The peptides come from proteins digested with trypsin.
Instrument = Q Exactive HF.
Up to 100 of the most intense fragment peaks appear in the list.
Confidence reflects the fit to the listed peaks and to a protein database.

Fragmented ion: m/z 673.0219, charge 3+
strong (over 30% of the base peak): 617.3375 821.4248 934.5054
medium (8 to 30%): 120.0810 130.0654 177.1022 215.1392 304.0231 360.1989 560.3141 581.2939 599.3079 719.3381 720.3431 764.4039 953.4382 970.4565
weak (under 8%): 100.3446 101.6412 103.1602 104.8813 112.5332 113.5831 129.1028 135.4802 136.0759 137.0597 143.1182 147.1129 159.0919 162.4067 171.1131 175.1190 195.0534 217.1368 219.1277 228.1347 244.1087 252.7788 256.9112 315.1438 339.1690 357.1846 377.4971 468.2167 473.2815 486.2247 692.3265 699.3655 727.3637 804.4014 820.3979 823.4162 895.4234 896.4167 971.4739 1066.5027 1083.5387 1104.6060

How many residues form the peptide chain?
It contains 18 residues.

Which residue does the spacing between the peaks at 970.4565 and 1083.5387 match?
The match is leucine or isoleucine (L/I): gap 113.0822, residue mass 113.0841.

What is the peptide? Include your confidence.
ELENLQWGIIGFGSIGQR
Estimated confidence: firm, 99%
Next best: n/a

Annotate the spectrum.
120.0810 -> immonium F | 143.1182 -> internal GI-CO | 159.0919 -> immonium W | 171.1131 -> internal GI | 175.1190 -> y1 | 215.1392 -> a2 | 228.1347 -> internal NL | 244.1087 -> internal WG | 315.1438 -> internal QW | 360.1989 -> y3 | 468.2167 -> b4-H2O | 473.2815 -> y4 | 486.2247 -> b4 | 560.3141 -> y5 | 581.2939 -> b5-H2O | 599.3079 -> b5 | 617.3375 -> y6 | 699.3655 -> a6 | 727.3637 -> b6 | 764.4039 -> y7 | 804.4014 -> y8-NH3 | 821.4248 -> y8 | 895.4234 -> b7-H2O | 896.4167 -> b7-NH3 | 934.5054 -> y9 | 953.4382 -> b8-NH3 | 970.4565 -> b8 | 1066.5027 -> b9-NH3 | 1083.5387 -> b9 | 1104.6060 -> y11

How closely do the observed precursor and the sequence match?
The calculated m/z is 673.0216, so the error is +0.5 ppm.

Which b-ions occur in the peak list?
b4, b5, b6, b8 and b9.